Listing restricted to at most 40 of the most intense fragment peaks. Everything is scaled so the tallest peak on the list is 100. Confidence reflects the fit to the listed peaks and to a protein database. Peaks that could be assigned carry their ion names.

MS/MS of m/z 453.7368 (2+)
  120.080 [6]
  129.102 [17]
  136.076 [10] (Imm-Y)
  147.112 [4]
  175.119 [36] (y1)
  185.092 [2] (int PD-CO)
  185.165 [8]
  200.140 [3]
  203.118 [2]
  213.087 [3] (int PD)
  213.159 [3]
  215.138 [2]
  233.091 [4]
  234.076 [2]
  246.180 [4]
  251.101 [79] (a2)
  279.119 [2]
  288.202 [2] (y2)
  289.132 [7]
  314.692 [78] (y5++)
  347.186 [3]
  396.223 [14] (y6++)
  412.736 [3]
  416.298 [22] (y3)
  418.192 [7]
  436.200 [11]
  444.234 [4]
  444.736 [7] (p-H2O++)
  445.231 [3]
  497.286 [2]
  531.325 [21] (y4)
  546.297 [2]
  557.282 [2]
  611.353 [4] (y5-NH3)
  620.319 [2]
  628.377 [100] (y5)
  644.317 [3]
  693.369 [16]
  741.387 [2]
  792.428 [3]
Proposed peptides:
* DYPDKLR [very strong, 99%]
Mods: none
Formula: C40H63N11O13
Theoretical neutral mass: 905.4607 Da
Explained intensity: 75%
Cleavages seen: 6 of 6
Species: Akkermansia muciniphila
Stretches of unproven order: none

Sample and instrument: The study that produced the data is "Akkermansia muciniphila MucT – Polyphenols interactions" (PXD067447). The specimen is from Akkermansia muciniphila ATCC BAA-835. Sample conditions: strain: MucT (ATCC BAA-835); material: cells; medium: basal medium; treatment: vehicle control; time: 12 h. Protease for the digest: trypsin. Instrument and fragmentation method: Orbitrap Exploris 480, HCD.